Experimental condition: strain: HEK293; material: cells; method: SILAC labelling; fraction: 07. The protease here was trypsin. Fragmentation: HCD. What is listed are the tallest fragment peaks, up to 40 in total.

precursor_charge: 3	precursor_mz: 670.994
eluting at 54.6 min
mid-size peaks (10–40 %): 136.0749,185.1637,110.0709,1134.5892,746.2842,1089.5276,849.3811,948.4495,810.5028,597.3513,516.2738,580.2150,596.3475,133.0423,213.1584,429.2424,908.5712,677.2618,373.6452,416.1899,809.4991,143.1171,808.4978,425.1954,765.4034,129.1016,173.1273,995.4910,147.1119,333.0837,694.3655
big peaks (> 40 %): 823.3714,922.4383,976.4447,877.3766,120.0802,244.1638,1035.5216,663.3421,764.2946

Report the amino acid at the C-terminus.
Lysine, symbol K.

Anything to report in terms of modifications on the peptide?
The answer is yes: oxidation on M6 and carbamidomethylation on C12.

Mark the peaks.
147.1119 y(1), 244.1638 y(2), 429.2424 y(4), 516.2738 y(5), 663.3421 y(6), 823.3714 y(7), 922.4383 y(8), 1035.5216 y(9), 1134.5892 y(10), 416.1899 b(4), 677.2618 b(6), 764.2946 b(7), 877.3766 b(8), 976.4447 b(9), 1089.5276 b(10), 129.1016 y(1)-H2O, 746.2842 b(7)-H2O, 373.6452 b(7)-H2O²⁺, 849.3811 a(8), 948.4495 a(9), 185.1637 internal IV-CO, 213.1584 internal IV, 120.0802 imm. F, 133.0423 imm. C(cam)

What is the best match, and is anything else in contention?
GSRDNM[Oxidation]SIVLVC[Carbamidomethyl]FSNAPK 99%

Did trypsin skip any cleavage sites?
Cleavage did not occur after R3; the total is 1.

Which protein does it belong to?
Protein phosphatase 1B (PPM1B, O75688), residues 283 to 300.